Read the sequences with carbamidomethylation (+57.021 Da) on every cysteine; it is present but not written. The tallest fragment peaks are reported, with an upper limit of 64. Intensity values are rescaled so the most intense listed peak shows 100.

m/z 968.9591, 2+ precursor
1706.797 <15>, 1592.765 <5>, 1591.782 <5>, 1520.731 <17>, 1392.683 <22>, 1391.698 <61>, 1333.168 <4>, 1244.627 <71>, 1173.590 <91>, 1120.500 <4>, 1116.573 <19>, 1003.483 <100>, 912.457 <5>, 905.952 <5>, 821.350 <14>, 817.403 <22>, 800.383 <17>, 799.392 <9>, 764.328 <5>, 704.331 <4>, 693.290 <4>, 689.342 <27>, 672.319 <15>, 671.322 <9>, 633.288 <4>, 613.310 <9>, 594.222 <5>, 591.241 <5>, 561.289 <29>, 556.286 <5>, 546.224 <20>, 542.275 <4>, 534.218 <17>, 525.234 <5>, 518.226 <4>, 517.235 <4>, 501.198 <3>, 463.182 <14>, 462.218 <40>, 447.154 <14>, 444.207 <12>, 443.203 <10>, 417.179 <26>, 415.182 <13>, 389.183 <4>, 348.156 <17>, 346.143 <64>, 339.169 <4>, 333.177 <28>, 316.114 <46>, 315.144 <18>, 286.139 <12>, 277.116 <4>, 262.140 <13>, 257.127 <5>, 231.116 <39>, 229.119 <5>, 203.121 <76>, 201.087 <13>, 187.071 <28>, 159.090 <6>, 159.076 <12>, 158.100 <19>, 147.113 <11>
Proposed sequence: MVDAEFAGIWQQVEADK
Confidence: 99%
Molecular formula: C86H129N21O28S
Mass error: -0.0 ppm
Matched intensity: 88%
Bonds covered: 15 of 16
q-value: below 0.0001
Taxon: Caulobacter vibrioides
Measured neutral mass: 1935.904 Da
Annotation:
y1 147.113
y2 262.140
y3 333.177
y4 462.218
y5 561.289
y6 689.342
y7 817.403
y8 1003.483
y9 1116.573
y10 1173.590
y11 1244.627
y12 1391.698
y13 1520.731
y14 1591.782
y15 1706.797
b2 231.116
b3 346.143
b4 417.179
b5 546.224
b6 693.290
b7 764.328
b8 821.350
b10 1120.500
y4-H2O 444.207
y6-NH3 672.319
y7-H2O 799.392
y7-NH3 800.383
a2 203.121
a4 389.183
a5 518.226
internal-DA-CO 159.076
internal-DA 187.071
internal-AE 201.087
internal-VE 229.119
internal-EF 277.116
internal-VDA 286.139
internal-WQ 315.144
internal-DAE 316.114
internal-AEF 348.156
internal-VDAE 415.182
internal-WQQ 443.203
internal-DAEF 463.182
internal-WQQV 542.275
internal-IWQQ 556.286
immonium W 159.090

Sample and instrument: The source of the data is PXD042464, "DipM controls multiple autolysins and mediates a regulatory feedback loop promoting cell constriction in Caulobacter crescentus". The sample was sourced from Caulobacter vibrioides. Sample details: strain: NA1000 derivative; material: cells; extract: anti-FLAG co-immunoprecipitation after formaldehyde crosslinking. The peptides result from digestion with trypsin. Acquired on Q Exactive Plus with HCD.